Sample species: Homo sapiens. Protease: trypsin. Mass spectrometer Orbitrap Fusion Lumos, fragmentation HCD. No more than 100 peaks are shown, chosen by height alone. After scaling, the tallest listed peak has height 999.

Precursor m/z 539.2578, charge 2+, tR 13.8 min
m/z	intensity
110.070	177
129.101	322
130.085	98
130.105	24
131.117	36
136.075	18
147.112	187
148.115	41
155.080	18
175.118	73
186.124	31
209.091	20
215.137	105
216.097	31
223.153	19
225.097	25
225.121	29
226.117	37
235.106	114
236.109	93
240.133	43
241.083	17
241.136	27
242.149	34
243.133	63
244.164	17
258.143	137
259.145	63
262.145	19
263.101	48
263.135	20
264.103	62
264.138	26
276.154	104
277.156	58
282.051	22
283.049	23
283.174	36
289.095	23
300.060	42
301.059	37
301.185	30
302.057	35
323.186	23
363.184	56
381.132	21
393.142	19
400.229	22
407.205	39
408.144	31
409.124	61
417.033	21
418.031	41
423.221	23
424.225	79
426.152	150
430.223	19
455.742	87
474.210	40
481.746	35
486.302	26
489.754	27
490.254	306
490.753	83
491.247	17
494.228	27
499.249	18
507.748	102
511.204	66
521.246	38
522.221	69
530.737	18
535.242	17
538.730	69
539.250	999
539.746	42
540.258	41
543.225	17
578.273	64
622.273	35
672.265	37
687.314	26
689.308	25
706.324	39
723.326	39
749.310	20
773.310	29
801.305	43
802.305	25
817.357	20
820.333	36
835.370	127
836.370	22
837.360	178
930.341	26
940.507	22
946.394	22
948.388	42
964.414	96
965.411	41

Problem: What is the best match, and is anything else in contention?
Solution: IEEQSQSEK (very strong)

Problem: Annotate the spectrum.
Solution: y1 (147.112) | y2 (276.154) | y3 (363.184) | y4 (491.247) | y5 (578.273) | y6 (706.324) | y7 (835.370) | y8 (964.414) | b2 (243.133) | y1-H2O (129.101) | y1-NH3 (130.085) | y2-H2O (258.143) | y4-NH3 (474.210) | y6-NH3 (689.308) | y7-H2O (817.357) | y8-H2O (946.394) | b2-H2O (225.121) | a2 (215.137) | prec-NH3^2 (530.737) | prec^2 (539.250) | y1-H2O+i (130.105) | y1+i (148.115) | y7+i (836.370) | y8+i (965.411)

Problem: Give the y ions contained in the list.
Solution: y1, y2, y3, y4, y5, y6, y7 and y8.